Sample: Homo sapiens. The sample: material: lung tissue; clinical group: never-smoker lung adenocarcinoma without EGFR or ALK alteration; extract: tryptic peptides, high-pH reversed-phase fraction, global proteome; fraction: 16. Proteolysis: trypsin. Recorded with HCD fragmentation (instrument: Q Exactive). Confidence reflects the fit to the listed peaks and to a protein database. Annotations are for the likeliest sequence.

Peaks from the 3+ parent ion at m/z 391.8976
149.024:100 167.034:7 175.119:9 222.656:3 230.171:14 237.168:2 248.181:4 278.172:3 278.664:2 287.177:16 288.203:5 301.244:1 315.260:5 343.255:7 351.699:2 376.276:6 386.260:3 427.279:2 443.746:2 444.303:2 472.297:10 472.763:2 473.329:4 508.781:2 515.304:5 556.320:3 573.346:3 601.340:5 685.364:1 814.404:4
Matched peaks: y4++ at 287.18, cleaved tag at 230.17, b2 at 472.30, y1 at 175.12, b1 at 343.26, b3 at 601.34, a1 at 315.26, y2 at 288.20, y6-NH3 at 814.40, y3++ at 222.66, y4-H2O++ at 278.17, y4 at 573.35, y4-NH3 at 556.32, y4-NH3++ at 278.66, y5++ at 351.70, b5++ at 443.75, y3-NH3 at 427.28, y3 at 444.30, y5-NH3 at 685.36
Rank 1: [TMT6plex]-IEEERLR
P(correct): 95%
Molecular formula: C47[13C]4H89N14[15N]O16
Precursor mass error: -0.6 ppm
Bonds covered: 6 of 6
Source protein: Golgi resident protein GCP60 (ACBD3, Q9H3P7)
Organism: Homo sapiens
Residues the ladder does not order: none